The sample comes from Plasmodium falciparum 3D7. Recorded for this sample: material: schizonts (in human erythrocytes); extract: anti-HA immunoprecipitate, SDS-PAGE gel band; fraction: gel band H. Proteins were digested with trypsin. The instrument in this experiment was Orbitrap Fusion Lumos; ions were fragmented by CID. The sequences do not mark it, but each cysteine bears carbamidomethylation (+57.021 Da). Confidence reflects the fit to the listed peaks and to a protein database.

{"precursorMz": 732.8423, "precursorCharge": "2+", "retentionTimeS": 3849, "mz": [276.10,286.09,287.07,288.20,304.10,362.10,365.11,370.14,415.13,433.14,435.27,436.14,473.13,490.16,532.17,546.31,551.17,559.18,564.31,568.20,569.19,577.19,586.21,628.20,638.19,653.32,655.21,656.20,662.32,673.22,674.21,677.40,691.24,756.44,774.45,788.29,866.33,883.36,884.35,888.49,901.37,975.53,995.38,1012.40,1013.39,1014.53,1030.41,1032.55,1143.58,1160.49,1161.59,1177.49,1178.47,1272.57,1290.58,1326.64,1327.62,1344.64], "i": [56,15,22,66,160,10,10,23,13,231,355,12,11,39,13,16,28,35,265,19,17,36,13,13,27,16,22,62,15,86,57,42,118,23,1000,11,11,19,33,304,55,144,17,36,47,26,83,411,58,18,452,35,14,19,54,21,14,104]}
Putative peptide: CE(+14.02)EGSNPLEFLR (0.90)
Modified residues: methylation on E2; Calculated monoisotopic mass: 1463.6715 Da; Matched intensity: 89%; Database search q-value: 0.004; Source protein: Serine-repeat antigen protein 6 (SERA6, Q9TY96); Position in protein: 684-695; Measured neutral mass: 1463.670 Da
Fragment matches:
774.45	y6
1161.59	y10
1032.55	y9
435.27	y3
888.49	y7
564.31	y4
433.14	b3
304.10	b2
975.53	y8
691.24	b6
673.22	b6-H2O
1030.41	b9
288.20	y2
1143.58	y10-H2O
674.21	b6-NH3
276.10	a2
901.37	b8
1290.58	b11
1013.39	b9-NH3
677.40	y5
490.16	b4
1012.40	b9-H2O
577.19	b5
559.18	b5-H2O
1177.49	b10
884.35	b8-NH3
1014.53	y9-H2O
756.44	y6-H2O
883.36	b8-H2O
1272.57	b11-H2O
546.31	y4-H2O
286.09	b2-H2O
415.13	b3-H2O
788.29	b7